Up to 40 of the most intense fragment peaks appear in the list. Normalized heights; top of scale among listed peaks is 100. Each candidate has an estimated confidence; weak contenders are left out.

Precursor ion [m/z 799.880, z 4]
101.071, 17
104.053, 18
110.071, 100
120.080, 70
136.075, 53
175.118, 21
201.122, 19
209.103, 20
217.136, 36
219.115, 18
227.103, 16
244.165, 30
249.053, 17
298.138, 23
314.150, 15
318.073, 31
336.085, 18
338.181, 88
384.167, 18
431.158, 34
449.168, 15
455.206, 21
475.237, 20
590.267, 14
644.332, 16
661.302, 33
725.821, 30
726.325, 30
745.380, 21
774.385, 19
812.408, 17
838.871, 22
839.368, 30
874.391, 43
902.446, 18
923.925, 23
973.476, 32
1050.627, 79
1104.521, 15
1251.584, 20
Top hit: M(+15.99)VHAPIFHVN(+0.98)GDDPEAVVFMAQLAHDYR
Assignment confidence: 80%
Also possible: MVH(+15.99)APIFHVN(+0.98)GDDPEAVVFMAQLAHDYR (confidence 10%)
Positional isomers that this scan does not fully resolve.
Precursor neutral mass: 3195.491 Da
Marked peaks (first sequence): 101.07 is imm(Q); 104.05 is imm(M); 110.07 is imm(H); 120.08 is imm(F); 136.08 is imm(Y); 175.12 is y1; 209.10 is internal HA; 219.12 is a2; 227.10 is internal PE; 298.14 is internal PEA; 338.18 is y2; 384.17 is b3; 455.21 is b4; 475.24 is b8++; 590.27 is y4; 661.30 is y5; 725.82 is b13++; 726.33 is b13++ isotope; 774.39 is y6; 812.41 is b7; 838.87 is b15++; 839.37 is b15++ isotope; 874.39 is b16++; 902.45 is y7; 923.93 is b17++; 973.48 is y8; 1104.52 is y9; 1251.58 is y10

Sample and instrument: The protease used was trypsin. MS/MS on Q Exactive, fragmentation by HCD.